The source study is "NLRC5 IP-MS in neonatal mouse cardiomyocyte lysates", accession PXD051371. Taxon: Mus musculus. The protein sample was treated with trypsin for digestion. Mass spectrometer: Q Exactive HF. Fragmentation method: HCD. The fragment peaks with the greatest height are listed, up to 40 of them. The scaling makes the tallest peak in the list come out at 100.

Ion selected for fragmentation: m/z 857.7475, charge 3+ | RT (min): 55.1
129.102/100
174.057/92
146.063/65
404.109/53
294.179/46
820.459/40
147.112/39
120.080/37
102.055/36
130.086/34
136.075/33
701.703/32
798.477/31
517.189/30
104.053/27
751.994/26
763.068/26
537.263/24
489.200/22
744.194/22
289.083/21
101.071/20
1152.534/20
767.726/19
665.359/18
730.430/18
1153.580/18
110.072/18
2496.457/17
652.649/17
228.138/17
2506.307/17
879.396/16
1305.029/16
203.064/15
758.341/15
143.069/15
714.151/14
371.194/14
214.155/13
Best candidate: (+42.01)-MDDIYKAAVEQLTEEQKNEFK
Confidence: 0.99
Next best: none
Elemental formula: C112H175N27O40S
Mass error: -0.1 ppm
Matched intensity: 64%
Bond coverage: 10 of 20
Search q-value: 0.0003
Protein's organism: Mus musculus
Measured neutral mass: 2570.221 Da
Ions assigned:
129.102/100 y1-H2O
174.057/92 b1
146.063/65 a1
404.109/53 b3
294.179/46 y2
820.459/40 ?
147.112/39 y1
120.080/37 imm(F)
102.055/36 imm(E)
130.086/34 y1-NH3
136.075/33 imm(Y)
701.703/32 ?
798.477/31 ?
517.189/30 b4
104.053/27 imm(M)
751.994/26 ?
763.068/26 ?
537.263/24 y4
489.200/22 a4
744.194/22 ?
289.083/21 b2
101.071/20 imm(Q)
1152.534/20 y9
767.726/19 ?
665.359/18 y5
730.430/18 ?
1153.580/18 ?
110.072/18 ?
2496.457/17 ?
652.649/17 ?
228.138/17 ?
2506.307/17 ?
879.396/16 b7
1305.029/16 ?
203.064/15 ?
758.341/15 ?
143.069/15 ?
714.151/14 ?
371.194/14 ?
214.155/13 ?